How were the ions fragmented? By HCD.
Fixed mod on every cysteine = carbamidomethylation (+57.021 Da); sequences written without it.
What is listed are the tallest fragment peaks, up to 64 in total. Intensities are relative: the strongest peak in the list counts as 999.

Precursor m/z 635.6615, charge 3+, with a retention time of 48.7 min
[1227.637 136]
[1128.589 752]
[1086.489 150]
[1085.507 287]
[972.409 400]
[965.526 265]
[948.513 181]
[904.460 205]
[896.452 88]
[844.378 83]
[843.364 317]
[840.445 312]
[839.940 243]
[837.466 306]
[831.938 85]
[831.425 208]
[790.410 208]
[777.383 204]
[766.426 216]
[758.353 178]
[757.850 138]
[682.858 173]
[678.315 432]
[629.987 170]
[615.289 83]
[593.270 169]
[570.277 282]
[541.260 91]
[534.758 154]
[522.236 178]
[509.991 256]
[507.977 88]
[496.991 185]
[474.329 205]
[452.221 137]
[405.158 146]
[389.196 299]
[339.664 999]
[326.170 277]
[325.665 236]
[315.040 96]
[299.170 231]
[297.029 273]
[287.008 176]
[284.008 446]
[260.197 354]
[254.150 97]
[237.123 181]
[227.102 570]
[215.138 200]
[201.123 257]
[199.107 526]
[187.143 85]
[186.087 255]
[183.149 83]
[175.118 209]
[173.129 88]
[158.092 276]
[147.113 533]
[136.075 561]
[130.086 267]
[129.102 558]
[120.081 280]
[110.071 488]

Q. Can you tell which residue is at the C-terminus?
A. The residue is lysine (K).

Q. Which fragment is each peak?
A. y1 +K 147.113; y2 +L 260.197; y3 2+ +I 187.143; y4 +T 474.329; y6 +YE 766.426; y7 +A 837.466; y8 +Q 965.526; y9 +Y 1128.589; y11 2+ +HV 682.858; y13 2+ +SQ 790.410; y14 2+ +V 839.940; y15 2+ +E 904.460; b2 +PE 227.102; b3 +V 326.170; b5 +SQ 541.260; b6 +H 678.315; b6 2+ 339.664; b7 +V 777.383; b7 2+ 389.196; b9 2+ +YQ 534.758; b10 2+ +A 570.277; y1-H2O 129.102; y1-NH3 130.086; y8-NH3 948.513; y14-NH3 2+ 831.425; b13-H2O 2+ 757.850; a2 199.107; parent-NH3 3+ 629.987; internal TI 215.138; internal VSQH 452.221; imm. H 110.071; imm. Y 136.075; b13-H2O 2+ 13C 758.353; y14 2+ 13C 840.445

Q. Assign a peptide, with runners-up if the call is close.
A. PEVSQHVYQAYETILK, near certain